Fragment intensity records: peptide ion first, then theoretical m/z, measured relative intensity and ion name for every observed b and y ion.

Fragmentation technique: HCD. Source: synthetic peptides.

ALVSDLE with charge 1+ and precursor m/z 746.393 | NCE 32
148.060[90] <y1+>,
185.128[999] <b2+>,
261.145[450] <y2+>,
284.197[420] <b3+>,
371.229[120] <b4+>,
376.171[30] <y3+>,
463.203[90] <y4+>,
486.256[320] <b5+>,
562.272[50] <y5+>,
599.340[60] <b6+>

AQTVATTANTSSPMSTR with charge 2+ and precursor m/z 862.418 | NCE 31
175.119[100] <y1+>,
200.103[589] <b2+>,
276.167[50] <y2+>,
301.151[559] <b3+>,
363.199[100] <y3+>,
400.219[110] <b4+>,
471.256[90] <b5+>,
591.292[420] <y5+>,
678.324[260] <y6+>,
765.356[350] <y7+>,
866.404[360] <y8+>,
980.447[719] <y9+>,
1051.484[729] <y10+>,
1152.531[619] <y11+>,
1253.579[879] <y12+>,
1324.616[999] <y13+>,
1423.685[150] <y14+>,
1524.732[160] <y15+>

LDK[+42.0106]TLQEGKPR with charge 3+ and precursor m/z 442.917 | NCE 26
175.119[30] <y1+>,
229.118[110] <b2+>,
229.148[60] <y4++>,
272.172[200] <y2+>,
293.669[20] <y5++>,
357.698[60] <y6++>,
399.224[90] <b3+>,
400.267[20] <y3+>,
414.240[90] <y7++>,
457.288[230] <y4+>,
464.243[10] <b8++>,
464.764[330] <y8++>,
500.271[90] <b4+>,
549.817[599] <y9++>,
576.817[310] <b10++>,
586.331[300] <y5+>,
607.330[999] <y10++>,
613.356[60] <b5+>,
714.389[200] <y6+>,
827.473[140] <y7+>,
928.521[140] <y8+>

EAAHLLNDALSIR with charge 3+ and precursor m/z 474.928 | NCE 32
175.119[250] <y1+>,
244.663[20] <y4++>,
288.203[100] <y2+>,
375.235[999] <y3+>,
409.183[80] <b4+>,
488.319[919] <y4+>,
522.267[90] <b5+>,
559.356[230] <y5+>,
635.351[60] <b6+>,
674.383[130] <y6+>,
749.394[20] <b7+>,
788.426[70] <y7+>,
864.421[120] <b8+>,
901.510[30] <y8+>,
935.458[50] <b9+>,
1014.594[20] <y9+>

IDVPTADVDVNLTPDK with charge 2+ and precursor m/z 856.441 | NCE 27
147.113[10] <y1+>,
229.118[150] <b2+>,
328.187[60] <b3+>,
359.193[170] <y3+>,
460.240[70] <y4+>,
573.324[10] <y5+>,
597.324[10] <b6+>,
687.367[40] <y6+>,
692.851[999] <y13++>,
742.386[160] <y14++>,
786.436[40] <y7+>,
901.463[80] <y8+>,
1000.531[50] <y9+>,
1115.558[100] <y10+>,
1186.595[100] <y11+>,
1287.643[80] <y12+>,
1384.695[280] <y13+>

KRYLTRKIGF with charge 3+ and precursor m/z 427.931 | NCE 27
166.086[696] <y1+>,
223.108[333] <y2+>,
409.753[91] <b6++>,
473.801[424] <b7++>,
499.295[91] <y8++>,
530.343[424] <b8++>,
558.854[999] <b9++>,
577.346[61] <y9++>,
721.436[30] <y6+>

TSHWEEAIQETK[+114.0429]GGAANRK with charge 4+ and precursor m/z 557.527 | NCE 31
147.113[120] <y1+>,
189.087[90] <b2+>,
244.651[30] <y4++>,
303.214[30] <y2+>,
326.146[90] <b3+>,
337.191[40] <y7++>,
417.257[30] <y3+>,
421.177[130] <b7++>,
425.225[50] <y11+++>,
458.260[120] <y8++>,
462.920[80] <y12+++>,
488.294[70] <y4+>,
508.783[300] <y9++>,
512.225[90] <b4+>,
573.305[609] <y10++>,
616.353[90] <y6+>,
637.334[999] <y11++>,
641.268[150] <b5+>,
673.374[310] <y7+>,
693.876[270] <y12++>,
729.395[110] <y13++>,
770.310[260] <b6+>,
841.348[949] <b7+>,
915.512[50] <y8+>,
954.432[150] <b8+>,
1016.560[60] <y9+>,
1082.490[30] <b9+>

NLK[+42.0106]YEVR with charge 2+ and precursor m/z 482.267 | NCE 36
175.119[300] <y1+>,
228.134[80] <b2+>,
274.187[649] <y2+>,
368.703[40] <y5++>,
398.240[150] <b3+>,
403.230[190] <y3+>,
425.245[10] <y6++>,
566.293[979] <y4+>,
736.399[999] <y5+>,
849.483[70] <y6+>